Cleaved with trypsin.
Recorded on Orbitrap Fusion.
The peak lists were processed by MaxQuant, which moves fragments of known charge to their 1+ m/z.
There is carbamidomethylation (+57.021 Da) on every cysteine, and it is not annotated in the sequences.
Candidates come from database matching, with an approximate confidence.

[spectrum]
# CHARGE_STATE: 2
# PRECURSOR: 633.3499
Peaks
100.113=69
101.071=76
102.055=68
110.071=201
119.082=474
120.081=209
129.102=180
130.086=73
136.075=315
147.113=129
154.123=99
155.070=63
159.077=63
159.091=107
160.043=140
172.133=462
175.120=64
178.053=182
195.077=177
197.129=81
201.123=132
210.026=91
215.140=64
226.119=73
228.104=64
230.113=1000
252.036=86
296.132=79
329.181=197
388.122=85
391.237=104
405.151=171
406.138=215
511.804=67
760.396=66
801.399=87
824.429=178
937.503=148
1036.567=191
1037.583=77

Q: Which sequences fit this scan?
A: TQVLGNYVMLK (prob. 99%)

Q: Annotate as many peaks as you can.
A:
- imm(Q), 101.071
- y1-H2O, 129.102
- y1-NH3, 130.086
- imm(Y), 136.075
- y1, 147.113
- b2, 230.113
- b3, 329.181
- y3, 391.237
- y7, 824.429

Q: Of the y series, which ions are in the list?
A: y1, y3 and y7.